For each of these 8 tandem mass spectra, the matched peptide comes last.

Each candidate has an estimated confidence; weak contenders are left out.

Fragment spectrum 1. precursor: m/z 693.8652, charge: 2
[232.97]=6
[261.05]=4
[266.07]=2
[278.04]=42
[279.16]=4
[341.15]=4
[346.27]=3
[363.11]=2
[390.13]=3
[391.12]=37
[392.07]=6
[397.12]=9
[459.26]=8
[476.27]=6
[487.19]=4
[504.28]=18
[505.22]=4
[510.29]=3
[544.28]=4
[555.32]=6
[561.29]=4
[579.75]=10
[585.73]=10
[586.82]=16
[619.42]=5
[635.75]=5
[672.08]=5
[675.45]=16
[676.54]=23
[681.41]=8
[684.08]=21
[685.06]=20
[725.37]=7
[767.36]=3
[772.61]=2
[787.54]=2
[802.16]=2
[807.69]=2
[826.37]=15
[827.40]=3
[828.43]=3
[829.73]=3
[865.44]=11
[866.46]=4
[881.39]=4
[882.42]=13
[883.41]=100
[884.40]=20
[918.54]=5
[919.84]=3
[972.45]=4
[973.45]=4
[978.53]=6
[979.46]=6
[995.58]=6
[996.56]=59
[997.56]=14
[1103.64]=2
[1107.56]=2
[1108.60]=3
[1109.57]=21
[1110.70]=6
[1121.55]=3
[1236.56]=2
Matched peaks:
266.07  y2
397.12  y3
510.29  y4
725.37  y6
826.37  y7
883.41  y8
996.56  y9
1109.57  y10
555.32  y10++
278.04  b2
391.12  b3
504.28  b4
561.29  b5
1121.55  b10
1236.56  b11
865.44  y8-H2O
978.53  y9-H2O
261.05  b2-NH3
487.19  b4-NH3
544.28  b5-NH3
972.45  b9-H2O
1103.64  b10-H2O
476.27  a4
392.07  b3 M+1
505.22  b4 M+1
827.40  y7 M+1
884.40  y8 M+1
997.56  y9 M+1
1110.70  y10 M+1
ID: YNILGTNTIMDK[+4.0251] (0.99)
Modifications: a SILAC label on K12; Molecular formula: C60H95[2H]4N15O20S; Theoretical neutral mass: 1385.7163 Da; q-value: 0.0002; Species: Homo sapiens

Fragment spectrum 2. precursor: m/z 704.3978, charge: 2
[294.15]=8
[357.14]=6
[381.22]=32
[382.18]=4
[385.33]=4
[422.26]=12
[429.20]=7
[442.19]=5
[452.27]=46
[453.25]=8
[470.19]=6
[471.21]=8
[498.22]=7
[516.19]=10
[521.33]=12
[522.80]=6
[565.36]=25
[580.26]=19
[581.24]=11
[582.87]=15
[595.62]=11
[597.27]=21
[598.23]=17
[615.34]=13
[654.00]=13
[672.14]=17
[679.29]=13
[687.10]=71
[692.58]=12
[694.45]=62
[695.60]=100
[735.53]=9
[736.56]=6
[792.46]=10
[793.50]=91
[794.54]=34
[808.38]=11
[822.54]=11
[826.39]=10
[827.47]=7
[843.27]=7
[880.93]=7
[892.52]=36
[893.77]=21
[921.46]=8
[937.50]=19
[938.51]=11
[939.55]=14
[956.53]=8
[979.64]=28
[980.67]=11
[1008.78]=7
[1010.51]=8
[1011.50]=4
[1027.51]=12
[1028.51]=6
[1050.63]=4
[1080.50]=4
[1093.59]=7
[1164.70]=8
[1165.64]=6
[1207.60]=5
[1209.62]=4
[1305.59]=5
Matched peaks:
294.15  y2
381.22  y3
452.27  y4
565.36  y5
694.45  y6
793.50  y7
892.52  y8
979.64  y9
1093.59  y10
1207.60  y11
429.20  b4
516.19  b5
615.34  b6
843.27  b8
956.53  b9
1027.51  b10
498.22  b5-H2O
597.27  b6-H2O
826.39  b8-NH3
939.55  b9-NH3
1010.51  b10-NH3
1209.62  b12-H2O
695.60  prec-H2O++
382.18  y3 M+1
453.25  y4 M+1
794.54  y7 M+1
980.67  y9 M+1
1011.50  b10-NH3 M+1
1028.51  b10 M+1
ID: LSNNSVVEIASLR[+6.0201] (0.99)
Modifications: a heavy SILAC label on R13; Molecular formula: C53[13C]6H104N18O21; Theoretical neutral mass: 1406.7825 Da; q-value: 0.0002; Species: Homo sapiens

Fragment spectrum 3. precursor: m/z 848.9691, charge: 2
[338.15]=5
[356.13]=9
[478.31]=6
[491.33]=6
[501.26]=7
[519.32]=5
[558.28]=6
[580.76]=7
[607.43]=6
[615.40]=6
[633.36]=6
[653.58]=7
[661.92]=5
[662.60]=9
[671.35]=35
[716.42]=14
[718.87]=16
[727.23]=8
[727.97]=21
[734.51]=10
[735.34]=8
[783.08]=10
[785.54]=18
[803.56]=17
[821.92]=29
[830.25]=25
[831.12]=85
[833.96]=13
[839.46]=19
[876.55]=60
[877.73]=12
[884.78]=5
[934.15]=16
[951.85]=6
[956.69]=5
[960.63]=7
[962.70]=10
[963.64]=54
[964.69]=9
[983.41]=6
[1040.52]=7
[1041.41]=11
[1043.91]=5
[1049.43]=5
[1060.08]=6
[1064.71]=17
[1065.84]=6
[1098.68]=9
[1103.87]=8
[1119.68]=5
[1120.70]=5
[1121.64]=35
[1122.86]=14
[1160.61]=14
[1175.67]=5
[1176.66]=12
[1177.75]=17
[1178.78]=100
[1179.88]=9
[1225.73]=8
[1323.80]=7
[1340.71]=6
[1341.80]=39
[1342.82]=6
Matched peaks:
478.31  y4
607.43  y5
876.55  y8
963.64  y9
1064.71  y10
1121.64  y11
1178.78  y12
1341.80  y13
671.35  y13++
727.97  y14++
519.32  b4
633.36  b6
734.51  b7
1323.80  y13-H2O
662.60  y13-H2O++
338.15  b3-H2O
501.26  b4-H2O
558.28  b5-H2O
615.40  b6-H2O
716.42  b7-H2O
803.56  b8-H2O
491.33  a4
877.73  y8 M+1
964.69  y9 M+1
1065.84  y10 M+1
1179.88  y12 M+1
1342.82  y13 M+1
ID: ELLYGGTSPTAETILK[+4.0251] (0.99)
Modifications: a SILAC label on K16; Molecular formula: C76H121[2H]4N17O26; Theoretical neutral mass: 1695.9233 Da; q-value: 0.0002; Species: Homo sapiens

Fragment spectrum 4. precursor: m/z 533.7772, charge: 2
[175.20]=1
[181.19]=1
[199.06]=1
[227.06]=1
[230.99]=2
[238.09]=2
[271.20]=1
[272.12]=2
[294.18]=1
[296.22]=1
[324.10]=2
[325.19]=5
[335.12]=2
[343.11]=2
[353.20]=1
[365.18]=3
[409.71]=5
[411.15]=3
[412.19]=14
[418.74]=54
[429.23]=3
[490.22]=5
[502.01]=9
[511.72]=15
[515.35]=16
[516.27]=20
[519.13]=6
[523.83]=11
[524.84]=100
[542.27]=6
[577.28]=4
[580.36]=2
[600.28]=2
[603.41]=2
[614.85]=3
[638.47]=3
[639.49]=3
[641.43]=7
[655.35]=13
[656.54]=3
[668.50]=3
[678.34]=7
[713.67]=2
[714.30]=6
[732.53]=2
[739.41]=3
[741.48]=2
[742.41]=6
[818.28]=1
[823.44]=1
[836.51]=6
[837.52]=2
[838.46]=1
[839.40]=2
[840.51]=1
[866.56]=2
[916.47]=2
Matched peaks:
181.19  y1
325.19  y3
412.19  y4
638.47  y6
739.41  y7
836.51  y8
418.74  y8++
429.23  b4
542.27  b5
655.35  b6
742.41  b7
411.15  b4-H2O
524.84  prec-H2O++
656.54  b6 M+1
837.52  y8 M+1
ID: DDPTLLSSGR[+6.0201] (0.99)
Modifications: a heavy SILAC label on R10; Molecular formula: C37[13C]6H73N13O18; Theoretical neutral mass: 1065.5398 Da; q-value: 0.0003; Species: Homo sapiens

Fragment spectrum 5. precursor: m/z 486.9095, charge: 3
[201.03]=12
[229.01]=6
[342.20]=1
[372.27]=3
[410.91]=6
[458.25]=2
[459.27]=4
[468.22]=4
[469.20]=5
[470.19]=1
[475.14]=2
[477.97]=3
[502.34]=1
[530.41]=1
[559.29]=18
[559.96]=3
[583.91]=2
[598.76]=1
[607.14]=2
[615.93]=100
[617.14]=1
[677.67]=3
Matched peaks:
372.27  y5++
559.29  y8++
615.93  y9++
229.01  b2
201.03  a2
ID: DIINM[+15.9949]LFYHDR[+6.0201] (0.85)
Modifications: oxidation on M5 and a heavy SILAC label on R11; Molecular formula: C59[13C]6H97N17O19S; Theoretical neutral mass: 1457.7069 Da; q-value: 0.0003; Species: Homo sapiens

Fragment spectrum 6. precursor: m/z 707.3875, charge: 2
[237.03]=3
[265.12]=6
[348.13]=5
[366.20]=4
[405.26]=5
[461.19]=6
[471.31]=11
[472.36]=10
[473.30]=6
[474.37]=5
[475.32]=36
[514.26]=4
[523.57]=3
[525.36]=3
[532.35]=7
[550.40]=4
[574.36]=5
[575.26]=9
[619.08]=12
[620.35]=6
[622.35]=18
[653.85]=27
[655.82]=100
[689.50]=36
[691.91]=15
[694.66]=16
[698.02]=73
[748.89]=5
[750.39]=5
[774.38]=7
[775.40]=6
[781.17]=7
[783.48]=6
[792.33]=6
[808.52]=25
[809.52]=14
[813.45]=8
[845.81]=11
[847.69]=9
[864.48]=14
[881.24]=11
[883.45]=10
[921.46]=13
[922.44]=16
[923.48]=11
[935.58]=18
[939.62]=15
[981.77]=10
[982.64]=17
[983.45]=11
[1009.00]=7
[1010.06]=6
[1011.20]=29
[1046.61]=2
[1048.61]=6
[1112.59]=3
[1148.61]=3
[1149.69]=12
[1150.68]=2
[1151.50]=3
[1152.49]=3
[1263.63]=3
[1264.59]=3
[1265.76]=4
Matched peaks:
475.32  y4
622.35  y5
750.39  y6
864.48  y7
935.58  y8
1048.61  y9
1149.69  y10
366.20  b3
550.40  b5
792.33  b7
939.62  b8
1263.63  b11
348.13  b3-H2O
461.19  b4-H2O
532.35  b5-H2O
774.38  b7-H2O
921.46  b8-H2O
922.44  b8-NH3
698.02  prec-H2O++
923.48  b8-NH3 M+1
1150.68  y10 M+1
ID: TYTIANQFPLNK[+4.0251] (0.99)
Modifications: a SILAC label on K12; Molecular formula: C65H96[2H]4N16O19; Theoretical neutral mass: 1412.7602 Da; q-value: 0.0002; Species: Homo sapiens

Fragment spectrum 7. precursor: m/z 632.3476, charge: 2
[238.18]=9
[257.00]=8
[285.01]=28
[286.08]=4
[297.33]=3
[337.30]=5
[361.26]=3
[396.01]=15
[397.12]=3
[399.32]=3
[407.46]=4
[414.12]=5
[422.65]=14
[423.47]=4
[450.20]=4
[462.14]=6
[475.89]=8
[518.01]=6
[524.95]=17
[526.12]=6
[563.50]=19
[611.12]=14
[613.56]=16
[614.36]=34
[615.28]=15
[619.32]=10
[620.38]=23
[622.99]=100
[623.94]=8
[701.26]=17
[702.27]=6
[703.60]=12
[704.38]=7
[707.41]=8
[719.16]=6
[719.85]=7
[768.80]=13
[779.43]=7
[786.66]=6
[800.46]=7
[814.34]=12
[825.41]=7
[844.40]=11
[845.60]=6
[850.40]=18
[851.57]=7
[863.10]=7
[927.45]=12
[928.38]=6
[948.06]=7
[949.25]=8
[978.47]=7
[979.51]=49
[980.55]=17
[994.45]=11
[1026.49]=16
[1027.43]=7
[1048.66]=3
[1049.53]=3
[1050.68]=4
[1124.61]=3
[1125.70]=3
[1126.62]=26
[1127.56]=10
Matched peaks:
238.18  y2
337.30  y3
450.20  y4
563.50  y5
779.43  y7
850.40  y8
979.51  y9
1126.62  y10
285.01  b2
414.12  b3
701.26  b6
814.34  b7
927.45  b8
1026.49  b9
396.01  b3-H2O
257.00  a2
622.99  prec-H2O++
702.27  b6 M+1
851.57  y8 M+1
928.38  b8 M+1
980.55  y9 M+1
1027.43  b9 M+1
1127.56  y10 M+1
ID: HFEATDILVSK[+4.0251] (0.99)
Modifications: a SILAC label on K11; Molecular formula: C57H86[2H]4N14O18; Theoretical neutral mass: 1262.6809 Da; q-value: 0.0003; Species: Homo sapiens

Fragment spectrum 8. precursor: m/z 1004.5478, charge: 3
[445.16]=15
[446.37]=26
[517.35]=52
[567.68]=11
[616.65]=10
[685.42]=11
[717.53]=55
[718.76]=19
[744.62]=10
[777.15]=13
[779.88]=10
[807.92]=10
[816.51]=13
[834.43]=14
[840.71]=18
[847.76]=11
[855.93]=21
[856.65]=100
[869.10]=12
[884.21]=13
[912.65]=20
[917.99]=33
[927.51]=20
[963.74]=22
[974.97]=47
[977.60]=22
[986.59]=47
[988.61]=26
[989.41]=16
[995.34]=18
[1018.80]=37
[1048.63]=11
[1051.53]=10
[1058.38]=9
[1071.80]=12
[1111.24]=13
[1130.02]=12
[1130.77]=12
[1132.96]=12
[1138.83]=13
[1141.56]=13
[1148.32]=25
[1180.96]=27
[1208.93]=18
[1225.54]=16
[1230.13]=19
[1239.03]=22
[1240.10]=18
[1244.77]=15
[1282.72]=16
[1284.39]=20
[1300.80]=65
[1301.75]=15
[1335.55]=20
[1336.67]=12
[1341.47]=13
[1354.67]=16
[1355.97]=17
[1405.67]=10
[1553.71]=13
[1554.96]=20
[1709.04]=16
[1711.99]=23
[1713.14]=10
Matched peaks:
446.37  y4
517.35  y5
616.65  y6
717.53  y7
816.51  y8
917.99  y9
1018.80  y10
779.88  y15++
807.92  y16++
1711.99  y17
856.65  y17++
1341.47  y27++
1071.80  b11
1300.80  b14
1148.32  b24++
1282.72  b14-H2O
988.61  b21-H2O++
1301.75  b14 M+1
1713.14  y17 M+1
ID: GSEGK[+4.0251]PSLTLPASAPGPEEALTTVTVAPAPR[+6.0201] (0.99)
Modifications: a SILAC label on K5 and a heavy SILAC label on R31; Molecular formula: C125[13C]6H213[2H]4N35O45; Theoretical neutral mass: 3010.6220 Da; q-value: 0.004; Species: Homo sapiens

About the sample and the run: This one is from Homo sapiens. Proteins were subjected to digestion with trypsin. Note that the instrument was LTQ Orbitrap Elite. Expect fragment mass errors of up to 0.5 m/z.